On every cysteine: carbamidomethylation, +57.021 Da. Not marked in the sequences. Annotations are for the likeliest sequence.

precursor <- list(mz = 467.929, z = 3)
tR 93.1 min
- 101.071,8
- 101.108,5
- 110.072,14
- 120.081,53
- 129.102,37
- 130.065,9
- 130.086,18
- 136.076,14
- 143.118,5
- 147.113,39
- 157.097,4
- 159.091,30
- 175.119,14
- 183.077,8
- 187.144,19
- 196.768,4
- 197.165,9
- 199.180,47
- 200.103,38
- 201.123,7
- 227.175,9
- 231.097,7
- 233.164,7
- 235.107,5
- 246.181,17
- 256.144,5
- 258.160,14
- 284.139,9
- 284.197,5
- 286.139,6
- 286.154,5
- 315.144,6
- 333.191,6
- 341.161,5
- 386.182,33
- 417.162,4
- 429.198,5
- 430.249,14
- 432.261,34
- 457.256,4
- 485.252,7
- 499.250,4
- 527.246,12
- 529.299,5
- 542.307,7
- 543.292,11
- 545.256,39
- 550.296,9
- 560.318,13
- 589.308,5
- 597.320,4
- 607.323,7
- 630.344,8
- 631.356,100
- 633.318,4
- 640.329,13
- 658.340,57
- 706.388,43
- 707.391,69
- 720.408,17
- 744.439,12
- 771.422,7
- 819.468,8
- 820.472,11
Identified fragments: y1 +K (147.113), y2 +V (246.181), y3 +W (432.261), y4 +Q (560.318), y5 +A (631.356), y6 +I (744.439), b5 (545.256), b6 +L (658.340), b7 +I (771.422), y1-H2O (129.102), y1-NH3 (130.086), y4-H2O (542.307), y4-NH3 (543.292), b5-H2O (527.246), b6-H2O (640.329), a1 (101.108), a6 (630.344), AQW internal (386.182), TEAD internal (417.162), EADL internal (429.198), AQWV internal (485.252), immonium Q (101.071), immonium W (159.091)
First choice: KTEADLIAQWVK, probability 99%
Modifications: none
Molecular formula: C64H104N16O19
Calculated monoisotopic mass: 1400.7664 Da
Intensity explained: 49%
Cleavages seen: 7 of 11
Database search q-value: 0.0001
From protein: Dipeptidyl peptidase 2 (dpp7, A0A8C4DQM6)
Position in protein: 474-485
Order taken from the database: K1-D5

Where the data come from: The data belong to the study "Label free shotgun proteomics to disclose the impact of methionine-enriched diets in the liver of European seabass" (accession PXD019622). Species of origin: Dicentrarchus labrax. Sample details: material: liver; time: 85 days of feeding. Digestion: trypsin. Recorded on Q Exactive.